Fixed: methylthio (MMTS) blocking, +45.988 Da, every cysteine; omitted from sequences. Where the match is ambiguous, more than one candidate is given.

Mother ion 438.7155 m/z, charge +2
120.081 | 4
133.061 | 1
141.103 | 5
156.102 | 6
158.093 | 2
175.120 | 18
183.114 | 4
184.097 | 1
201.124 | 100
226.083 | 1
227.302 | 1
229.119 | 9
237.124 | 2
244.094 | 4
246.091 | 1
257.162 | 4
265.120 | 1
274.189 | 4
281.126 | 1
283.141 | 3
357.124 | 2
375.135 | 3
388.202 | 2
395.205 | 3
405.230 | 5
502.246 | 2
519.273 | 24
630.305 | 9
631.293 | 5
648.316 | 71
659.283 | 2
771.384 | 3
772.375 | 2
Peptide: DIENMVR
How sure: 0.99
Other candidates: none
Formula: C35H61N11O13S
Calculated monoisotopic mass: 875.4171 Da
Error: -0.7 ppm
Explained intensity: 87%
Bonds covered: 5 of 6
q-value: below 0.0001
Measured neutral mass: 875.416 Da
Interpreted peaks:
120.081 | 4 = ?
133.061 | 1 = ?
141.103 | 5 = ?
156.102 | 6 = ?
158.093 | 2 = y1-17
175.120 | 18 = y1
183.114 | 4 = ?
184.097 | 1 = ?
201.124 | 100 = a2
226.083 | 1 = internal EN-18
227.302 | 1 = ?
229.119 | 9 = b2
237.124 | 2 = ?
244.094 | 4 = internal EN
246.091 | 1 = internal NM
257.162 | 4 = y2-17
265.120 | 1 = ?
274.189 | 4 = y2
281.126 | 1 = ?
283.141 | 3 = ?
357.124 | 2 = internal ENM-18
375.135 | 3 = internal ENM
388.202 | 2 = y3-17
395.205 | 3 = ?
405.230 | 5 = y3
502.246 | 2 = y4-17
519.273 | 24 = y4
630.305 | 9 = y5-18
631.293 | 5 = y5-17
648.316 | 71 = y5
659.283 | 2 = ?
771.384 | 3 = ?
772.375 | 2 = ?

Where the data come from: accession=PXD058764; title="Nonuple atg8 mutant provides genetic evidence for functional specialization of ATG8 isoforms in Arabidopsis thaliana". The sample material stems from Arabidopsis thaliana. Sample details: strain: Col-0; material: seedlings, 7-day-old; extract: streptavidin pull-down of biotinylated proteins, on-bead trypsin digest. Digestion enzyme: trypsin. Tandem mass spectra were obtained on Orbitrap Exploris 480 by means of HCD fragmentation.